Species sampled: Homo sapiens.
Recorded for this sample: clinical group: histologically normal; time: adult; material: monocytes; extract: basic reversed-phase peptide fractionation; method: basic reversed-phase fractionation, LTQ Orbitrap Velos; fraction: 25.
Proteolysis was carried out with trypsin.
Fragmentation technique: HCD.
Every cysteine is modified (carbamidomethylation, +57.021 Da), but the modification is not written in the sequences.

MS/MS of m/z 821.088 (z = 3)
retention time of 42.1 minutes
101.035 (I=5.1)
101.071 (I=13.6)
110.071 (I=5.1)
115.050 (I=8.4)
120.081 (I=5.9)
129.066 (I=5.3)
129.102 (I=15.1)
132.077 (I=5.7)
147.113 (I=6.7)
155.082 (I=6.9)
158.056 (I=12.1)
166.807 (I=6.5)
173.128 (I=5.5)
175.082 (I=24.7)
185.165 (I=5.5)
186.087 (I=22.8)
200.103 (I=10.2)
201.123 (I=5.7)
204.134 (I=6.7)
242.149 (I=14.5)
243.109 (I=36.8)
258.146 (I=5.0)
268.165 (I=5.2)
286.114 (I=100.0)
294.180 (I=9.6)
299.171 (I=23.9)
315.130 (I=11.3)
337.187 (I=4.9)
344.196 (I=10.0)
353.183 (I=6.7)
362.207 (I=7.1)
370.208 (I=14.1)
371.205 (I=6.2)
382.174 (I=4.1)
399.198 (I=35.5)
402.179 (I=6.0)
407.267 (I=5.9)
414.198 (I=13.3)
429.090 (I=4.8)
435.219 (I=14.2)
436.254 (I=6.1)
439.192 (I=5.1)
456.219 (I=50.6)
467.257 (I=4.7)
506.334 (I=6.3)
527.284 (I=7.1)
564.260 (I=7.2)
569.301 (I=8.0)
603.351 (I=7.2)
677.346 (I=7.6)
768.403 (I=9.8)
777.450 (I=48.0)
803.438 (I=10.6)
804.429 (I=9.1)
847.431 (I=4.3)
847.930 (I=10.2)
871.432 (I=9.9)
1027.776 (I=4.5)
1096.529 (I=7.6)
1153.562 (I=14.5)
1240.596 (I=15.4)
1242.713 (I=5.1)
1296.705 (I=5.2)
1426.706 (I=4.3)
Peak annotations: y1 at 147.113 | y2 at 204.134 | y5 at 435.219 | y6 at 564.260 | y7 at 677.346 | y9 at 871.432 | y11 at 1096.529 | y12 at 1153.562 | y13 at 1240.596 | y15 at 1426.706 | y18++ at 847.431 | b1 at 101.035 | b2 at 158.056 | b3 at 286.114 | b4 at 399.198 | b5 at 456.219 | b6 at 569.301 | b8 at 768.403 | y1-H2O at 129.102 | b4-NH3 at 382.174 | b5-NH3 at 439.192 | a4 at 371.205 | int. PG at 155.082 | int. LS-CO at 173.128 | int. GQ at 186.087 | int. QA at 200.103 | int. LS at 201.123 | int. QI at 242.149 | int. GLS at 258.146 | int. PGL at 268.165 | int. GQI at 299.171 | int. GLQA at 370.208 | imm Q at 101.071 | imm H at 110.071
Best hit: (carb)-GGQIGLQAPGLSVSGPQGHLESGSGK
Estimated confidence: firm
Modifications: carbamylation on the N-terminus
Bonds covered: 17 of 25
Source protein: Neuroblast differentiation-associated protein AHNAK (AHNAK, Q09666)
Protein's organism: Homo sapiens
Observed mass: 2460.242 Da
Stretches of unproven order: Q7-A8, P9-L11, S12-V13, P16-Q17, G18-H19, S22-S24